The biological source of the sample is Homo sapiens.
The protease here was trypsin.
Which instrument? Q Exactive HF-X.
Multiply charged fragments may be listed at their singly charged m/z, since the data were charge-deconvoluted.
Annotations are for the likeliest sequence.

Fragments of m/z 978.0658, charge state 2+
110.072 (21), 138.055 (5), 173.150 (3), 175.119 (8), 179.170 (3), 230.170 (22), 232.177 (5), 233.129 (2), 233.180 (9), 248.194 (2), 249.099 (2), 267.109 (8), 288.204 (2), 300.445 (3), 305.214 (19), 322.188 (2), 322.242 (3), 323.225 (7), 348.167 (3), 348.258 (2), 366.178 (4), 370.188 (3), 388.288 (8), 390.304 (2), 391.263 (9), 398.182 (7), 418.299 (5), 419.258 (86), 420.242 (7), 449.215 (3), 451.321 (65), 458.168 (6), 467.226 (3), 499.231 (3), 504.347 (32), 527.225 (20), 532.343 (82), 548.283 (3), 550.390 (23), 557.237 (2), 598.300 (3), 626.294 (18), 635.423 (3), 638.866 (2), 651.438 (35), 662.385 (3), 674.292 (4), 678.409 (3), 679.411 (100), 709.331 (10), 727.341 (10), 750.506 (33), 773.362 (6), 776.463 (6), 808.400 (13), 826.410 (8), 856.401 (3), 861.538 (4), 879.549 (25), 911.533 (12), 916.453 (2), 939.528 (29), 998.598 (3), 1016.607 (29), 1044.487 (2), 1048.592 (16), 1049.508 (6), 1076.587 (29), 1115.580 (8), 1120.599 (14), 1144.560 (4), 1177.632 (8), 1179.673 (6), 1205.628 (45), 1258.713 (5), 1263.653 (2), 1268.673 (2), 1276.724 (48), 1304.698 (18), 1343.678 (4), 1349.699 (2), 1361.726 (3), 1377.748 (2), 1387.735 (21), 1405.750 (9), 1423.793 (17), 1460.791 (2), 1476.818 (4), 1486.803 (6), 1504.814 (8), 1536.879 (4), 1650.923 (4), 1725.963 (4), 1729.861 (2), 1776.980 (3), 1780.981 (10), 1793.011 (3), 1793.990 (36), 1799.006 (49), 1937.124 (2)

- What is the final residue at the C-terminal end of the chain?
  K, lysine.

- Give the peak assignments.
  y1: 451.32
y2: 550.39
y3: 651.44
y4: 750.51
y5: 879.55
y6: 1016.61
y7: 1179.67
y8: 1276.72
y8(2+): 638.87
y9: 1423.79
y10: 1536.88
b1: 419.26
b2: 532.34
b3: 679.41
b4: 776.46
b5: 939.53
b6: 1076.59
b7: 1205.63
b8: 1304.70
b9: 1405.75
b10: 1504.81
y5-18: 861.54
y6-18: 998.60
y8-18: 1258.71
b3-17: 662.39
b9-18: 1387.74
b10-18: 1486.80
a1: 391.26
a2: 504.35
a5: 911.53
a6: 1048.59
a7: 1177.63
a9: 1377.75
a10: 1476.82
internal HE-18: 249.10
internal HE: 267.11
internal HEV-18: 348.17
internal HEV: 366.18
internal PYH: 398.18
internal HEVT: 467.23
internal PYHE: 527.23
internal PYHEV: 626.29
internal PYHEVT: 727.34
H immonium: 110.07
intact tag: 305.21

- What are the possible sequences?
  [TMTpro]-NIFPYHEVTVK[TMTpro] - 99%